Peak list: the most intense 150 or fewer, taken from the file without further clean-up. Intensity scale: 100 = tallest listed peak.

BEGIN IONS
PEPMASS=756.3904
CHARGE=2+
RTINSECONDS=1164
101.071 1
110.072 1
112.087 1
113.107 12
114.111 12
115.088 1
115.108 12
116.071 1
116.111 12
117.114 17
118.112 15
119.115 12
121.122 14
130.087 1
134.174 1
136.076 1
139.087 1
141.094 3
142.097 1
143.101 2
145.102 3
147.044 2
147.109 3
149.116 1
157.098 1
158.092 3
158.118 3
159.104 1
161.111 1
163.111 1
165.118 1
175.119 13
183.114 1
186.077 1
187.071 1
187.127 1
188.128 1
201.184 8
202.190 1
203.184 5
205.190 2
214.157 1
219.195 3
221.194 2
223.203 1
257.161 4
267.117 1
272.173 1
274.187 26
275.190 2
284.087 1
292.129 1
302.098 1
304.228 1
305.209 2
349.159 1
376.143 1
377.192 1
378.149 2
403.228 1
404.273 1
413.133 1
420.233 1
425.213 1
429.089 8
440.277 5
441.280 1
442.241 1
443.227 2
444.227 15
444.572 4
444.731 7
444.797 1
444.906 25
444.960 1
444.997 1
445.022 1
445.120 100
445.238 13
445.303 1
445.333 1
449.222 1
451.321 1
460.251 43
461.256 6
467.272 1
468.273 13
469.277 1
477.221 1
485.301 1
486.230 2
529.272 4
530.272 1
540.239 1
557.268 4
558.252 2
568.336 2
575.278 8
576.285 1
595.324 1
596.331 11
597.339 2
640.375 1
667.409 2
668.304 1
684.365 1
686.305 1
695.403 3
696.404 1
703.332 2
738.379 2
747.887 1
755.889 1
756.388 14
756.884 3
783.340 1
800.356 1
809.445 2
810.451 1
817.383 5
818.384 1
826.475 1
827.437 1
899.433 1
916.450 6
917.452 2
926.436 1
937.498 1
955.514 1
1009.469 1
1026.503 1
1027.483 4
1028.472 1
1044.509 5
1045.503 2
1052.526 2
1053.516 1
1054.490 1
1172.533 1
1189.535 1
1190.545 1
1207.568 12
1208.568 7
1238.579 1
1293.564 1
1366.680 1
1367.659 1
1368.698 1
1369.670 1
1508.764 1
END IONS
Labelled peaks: 101.07 -> imm Q; 112.09 -> imm R-NH3; 113.11 -> tag reporter; 114.11 -> tag reporter; 115.11 -> tag reporter; 116.11 -> tag reporter; 117.11 -> tag reporter; 118.11 -> tag reporter; 119.12 -> tag reporter; 121.12 -> tag reporter; 136.08 -> imm Y; 158.09 -> y1-NH3; 175.12 -> y1; 187.07 -> int. GE; 257.16 -> y2-NH3; 274.19 -> y2; 275.19 -> y2 isotope; 284.09 -> int. N[Deamidated]GE-H2O; 302.10 -> int. N[Deamidated]GE; 305.21 -> tag ion; 403.23 -> y3; 440.28 -> a1; 441.28 -> a1 isotope; 442.24 -> y4-H2O; 443.23 -> y4-NH3; 460.25 -> y4; 461.26 -> y4 isotope; 468.27 -> b1; 469.28 -> b1 isotope; 557.27 -> y5-H2O; 558.25 -> y5-NH3; 568.34 -> a2; 575.28 -> y5; 576.29 -> y5 isotope; 596.33 -> b2; 597.34 -> b2 isotope; 667.41 -> a3; 686.31 -> y6-NH3; 695.40 -> b3; 696.40 -> b3 isotope; 703.33 -> y6; 747.89 -> parent-NH3++; 756.39 -> parent++; 756.88 -> parent++ isotope; 800.36 -> y7-NH3; 809.45 -> b4; 810.45 -> b4 isotope; 817.38 -> y7; 818.38 -> y7 isotope; 899.43 -> y8-NH3; 916.45 -> y8; 917.45 -> y8 isotope; 937.50 -> b5; 1026.50 -> y9-H2O; 1027.48 -> y9-NH3; 1028.47 -> y9-NH3 isotope; 1044.51 -> y9; 1045.50 -> y9 isotope; 1052.53 -> b6; 1053.52 -> b6 isotope; 1238.58 -> b8
Peptide matches:
#1 [iTRAQ8plex]-YQVNQN[Deamidated]GEVR 99%
Formula: C57[13C]7H102N19[15N]O22
Monoisotopic mass: 1510.7683 Da
Precursor error: -1.3 ppm
Intensity explained: 53%
Observed mass: 1510.766 Da

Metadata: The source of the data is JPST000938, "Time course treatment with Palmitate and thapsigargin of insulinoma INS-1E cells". Species of origin: Rattus rattus. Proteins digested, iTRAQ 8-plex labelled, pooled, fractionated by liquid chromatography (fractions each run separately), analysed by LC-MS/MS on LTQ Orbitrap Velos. Sample details: material: INS-1E insulinoma cells; strain: INS-1E. Enzymatic digestion was performed using trypsin. MS2 spectra: HCD, acquired on LTQ Orbitrap Velos.